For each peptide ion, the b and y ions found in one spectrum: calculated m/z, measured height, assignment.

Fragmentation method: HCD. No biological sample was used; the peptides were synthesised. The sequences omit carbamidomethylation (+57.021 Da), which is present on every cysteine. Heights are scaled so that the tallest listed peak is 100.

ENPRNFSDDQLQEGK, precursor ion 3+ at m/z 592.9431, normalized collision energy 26
147.113	2	y1
204.134	13	y2
244.093	18	b2
287.663	4	y5++
333.177	14	y3
351.693	2	y6++
379.683	3	b6++
409.206	5	y7++
423.199	3	b7++
461.235	24	y4
466.720	3	y8++
480.712	3	b8++
510.236	2	y9++
538.226	4	b9++
574.320	33	y5
583.770	1	y10++
602.255	6	b10++
611.290	2	b5
658.797	2	b11++
702.378	12	y6
718.842	2	y12++
722.826	1	b12++
758.358	9	b6
767.368	100	y13++
815.858	1	b14++
817.405	16	y7
824.390	4	y14++
845.390	3	b7
932.432	22	y8
960.417	4	b8
1019.464	10	y9
1075.444	3	b9
1203.503	2	b10

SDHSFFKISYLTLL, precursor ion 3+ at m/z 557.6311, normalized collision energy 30
132.102	100	y1
245.186	44	y2
340.125	17	b3
427.157	12	b4
481.740	11	b8++
525.256	6	b9++
606.788	33	b10++
663.330	23	b11++
713.854	21	b12++
721.294	27	b6
770.396	10	b13++
792.427	20	y13++
849.389	15	b7
962.473	20	b8
1049.505	6	b9

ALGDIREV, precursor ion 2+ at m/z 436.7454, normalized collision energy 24
185.128	25	b2
242.150	2	b3
357.177	2	b4
401.227	9	y7++
403.230	3	y3
516.314	19	y4
631.341	6	y5
688.362	100	y6
801.446	3	y7

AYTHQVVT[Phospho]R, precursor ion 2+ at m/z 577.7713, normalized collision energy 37
175.119	38	y1
235.108	100	b2
336.155	25	b3
455.201	19	y3
473.214	33	b4
554.270	5	y4
601.273	48	b5
682.328	7	y5
700.341	28	b6
799.410	12	b7

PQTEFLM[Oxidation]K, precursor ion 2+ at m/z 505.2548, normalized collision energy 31
147.113	64	y1
226.119	100	b2
294.148	50	y2
327.166	14	b3
342.175	6	y5++
407.232	20	y3
456.209	15	b4
603.277	22	b5
683.343	21	y5
716.361	14	b6
784.391	96	y6
912.450	38	y7

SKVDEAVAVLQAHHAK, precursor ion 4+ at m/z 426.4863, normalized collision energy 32
147.113	25	y1
216.134	18	b2
218.150	20	y2
280.140	6	b5++
315.203	10	b3
315.658	7	b6++
346.185	9	y6++
355.209	46	y3
402.727	93	y7++
430.230	19	b4
450.245	8	b9++
452.262	41	y8++
487.780	80	y9++
492.268	33	y4
537.314	14	y10++
559.272	40	b5
563.305	70	y5
572.833	2	y11++
630.309	100	b6
691.363	52	y6
729.378	16	b7
800.415	6	b8
804.448	67	y7
903.516	11	y8
974.553	4	y9

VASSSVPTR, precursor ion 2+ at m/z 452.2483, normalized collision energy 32
171.113	29	b2
175.119	13	y1
258.145	3	b3
373.219	36	y3
472.288	11	y4
531.277	3	b6
559.320	23	y5
646.352	23	y6
733.384	100	y7
804.421	40	y8

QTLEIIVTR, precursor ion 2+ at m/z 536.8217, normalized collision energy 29
175.119	10	y1
230.114	19	b2
244.663	3	y4++
276.167	19	y2
343.198	4	b3
375.235	48	y3
472.240	4	b4
488.319	100	y4
585.324	1	b5
601.403	84	y5
730.446	70	y6
843.530	78	y7
944.578	17	y8

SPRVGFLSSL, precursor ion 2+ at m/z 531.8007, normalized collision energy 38
132.102	52	y1
185.092	1	b2
219.134	67	y2
306.166	6	y3
322.679	3	b6++
341.193	13	b3
379.221	3	b7++
419.250	3	y4
422.737	2	b8++
440.262	4	b4
497.283	15	b5
644.352	100	b6
757.436	50	b7
844.468	28	b8
878.509	3	y8
931.500	11	b9

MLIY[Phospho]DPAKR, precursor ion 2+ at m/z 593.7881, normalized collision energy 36
175.119	17	y1
236.156	2	y4++
245.132	25	b2
303.214	4	y2
358.216	2	b3
374.251	2	y3
415.184	4	y6++
471.304	100	y4
471.726	14	y7++
528.268	4	y8++
586.331	9	y5
829.360	29	y6
942.444	29	y7
1055.529	7	y8

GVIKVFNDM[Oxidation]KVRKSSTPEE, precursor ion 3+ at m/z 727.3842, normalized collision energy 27
374.156	100	y3
497.345	33	b5
654.335	33	y11++
842.404	67	y14++
891.938	100	y15++
903.998	67	b16++
955.986	50	y16++